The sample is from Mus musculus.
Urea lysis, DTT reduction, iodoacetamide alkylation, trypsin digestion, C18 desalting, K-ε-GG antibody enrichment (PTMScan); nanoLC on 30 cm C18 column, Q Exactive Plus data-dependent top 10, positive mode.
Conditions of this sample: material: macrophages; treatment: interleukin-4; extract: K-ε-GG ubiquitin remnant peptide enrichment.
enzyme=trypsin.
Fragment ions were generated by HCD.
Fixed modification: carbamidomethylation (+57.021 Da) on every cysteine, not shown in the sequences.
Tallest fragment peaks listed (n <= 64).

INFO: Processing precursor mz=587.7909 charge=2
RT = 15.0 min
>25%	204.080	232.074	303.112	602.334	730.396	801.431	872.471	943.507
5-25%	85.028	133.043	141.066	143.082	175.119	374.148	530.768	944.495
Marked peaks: 303.112 (b3), 801.431 (y6), 943.507 (y8), 204.080 (a2), 232.074 (b2), 602.334 (y4), 872.471 (y7), 730.396 (y5), 133.043 (a1), 374.148 (b4), 175.119 (y1), 143.082 (internal AA)
Peptide: CAAAAQGQK[GG]R, 0.99
Elemental formula: C45H79N19O16S
Precursor mass error: -0.0 ppm
Bonds covered: 6 of 9
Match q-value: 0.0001
Organism: Mus musculus
Measured neutral mass: 1173.567 Da
Residues the ladder does not order: C1-A2, G7-K9